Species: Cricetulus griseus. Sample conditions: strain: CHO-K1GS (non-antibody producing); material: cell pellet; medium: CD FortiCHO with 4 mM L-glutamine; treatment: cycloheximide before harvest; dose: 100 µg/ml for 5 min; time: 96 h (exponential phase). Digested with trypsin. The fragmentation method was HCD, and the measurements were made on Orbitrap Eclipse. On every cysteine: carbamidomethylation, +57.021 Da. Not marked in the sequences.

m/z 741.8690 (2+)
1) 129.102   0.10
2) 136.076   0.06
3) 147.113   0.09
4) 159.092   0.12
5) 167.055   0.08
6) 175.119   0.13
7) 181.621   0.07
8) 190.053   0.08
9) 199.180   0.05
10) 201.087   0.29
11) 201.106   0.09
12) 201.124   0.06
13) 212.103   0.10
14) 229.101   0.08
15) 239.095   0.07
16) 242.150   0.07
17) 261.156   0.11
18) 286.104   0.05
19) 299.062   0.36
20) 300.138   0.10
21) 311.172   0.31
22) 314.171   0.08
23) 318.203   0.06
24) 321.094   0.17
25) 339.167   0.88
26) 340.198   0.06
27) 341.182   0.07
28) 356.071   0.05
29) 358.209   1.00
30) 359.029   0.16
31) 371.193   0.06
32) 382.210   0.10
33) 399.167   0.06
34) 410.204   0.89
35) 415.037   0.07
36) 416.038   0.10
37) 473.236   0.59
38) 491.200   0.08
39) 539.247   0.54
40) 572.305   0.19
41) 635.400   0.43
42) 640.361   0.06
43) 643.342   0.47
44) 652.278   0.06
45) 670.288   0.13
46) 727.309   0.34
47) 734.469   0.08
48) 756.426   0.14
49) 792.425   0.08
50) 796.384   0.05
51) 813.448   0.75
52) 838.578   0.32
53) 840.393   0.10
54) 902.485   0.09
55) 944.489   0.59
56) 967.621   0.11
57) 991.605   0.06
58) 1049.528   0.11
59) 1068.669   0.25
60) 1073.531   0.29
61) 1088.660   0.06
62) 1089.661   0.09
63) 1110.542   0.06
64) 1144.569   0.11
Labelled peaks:
147.113	y1 +K
261.156	y2 +N
358.209	y3 +P
473.236	y4 +D
572.305	y5 +V
643.342	y6 +A
756.426	y7 +L
813.448	y8 +G
944.489	y9 +M
1073.531	y10 +E
1144.569	y11 +A
339.167	b3 +[-17.0265]-QNL
410.204	b4 +A
539.247	b5 +E
670.288	b6 +M
727.309	b7 +G
840.393	b8 +L
129.102	y1-H2O
340.198	y3-H2O
341.182	y3-NH3
652.278	b6-H2O
311.172	a3
382.210	a4
201.087	AE internal
212.103	PN internal
242.150	GLA internal
314.171	LAE internal
Possible identities:
1. [-17.0265]-QNLAEMGLAVDPNK, 99%
Modifications: cyclisation to pyroglutamate on the N-terminus
Molecular formula: C63H103N17O22S
Error: +3.4 ppm
Explained intensity: 67%
Bond coverage: 11 of 13
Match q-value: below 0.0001
Precursor neutral mass: 1481.723 Da
Residues whose order the peaks leave open: Q1-L3